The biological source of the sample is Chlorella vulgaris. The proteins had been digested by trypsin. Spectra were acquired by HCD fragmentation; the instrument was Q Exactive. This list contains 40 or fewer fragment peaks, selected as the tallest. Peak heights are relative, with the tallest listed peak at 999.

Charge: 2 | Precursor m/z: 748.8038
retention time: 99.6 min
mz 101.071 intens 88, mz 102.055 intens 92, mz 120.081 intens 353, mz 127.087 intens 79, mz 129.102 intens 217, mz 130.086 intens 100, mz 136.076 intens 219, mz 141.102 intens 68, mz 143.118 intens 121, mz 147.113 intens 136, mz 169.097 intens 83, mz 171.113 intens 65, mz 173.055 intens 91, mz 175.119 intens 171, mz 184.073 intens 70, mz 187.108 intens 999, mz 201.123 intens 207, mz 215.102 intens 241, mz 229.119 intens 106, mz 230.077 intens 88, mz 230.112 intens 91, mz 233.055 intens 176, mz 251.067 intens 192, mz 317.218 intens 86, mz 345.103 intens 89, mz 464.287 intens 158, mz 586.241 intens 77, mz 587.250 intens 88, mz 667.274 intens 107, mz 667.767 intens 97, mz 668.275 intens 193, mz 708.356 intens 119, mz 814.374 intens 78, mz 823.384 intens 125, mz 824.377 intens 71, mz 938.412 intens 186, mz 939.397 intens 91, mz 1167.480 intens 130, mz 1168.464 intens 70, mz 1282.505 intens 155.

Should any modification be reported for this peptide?
Yes, it has deamidation on N7.

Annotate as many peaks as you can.
* 147.11 = y1
* 317.22 = y3
* 464.29 = y4
* 708.36 = y6
* 823.38 = y7
* 938.41 = y8
* 1167.48 = y11
* 1282.51 = y12
* 215.10 = b2
* 129.10 = y1-H2O
* 130.09 = y1-NH3
* 187.11 = a2
* 143.12 = int(GL-CO)
* 171.11 = int(GL)
* 173.06 = int(DG)
* 230.08 = int(DGG)
* 345.10 = int(DGGD)
* 102.06 = immonium E
* 120.08 = immonium F

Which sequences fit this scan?
  DVDGGDN(+0.98)DEDFGLK [0.98]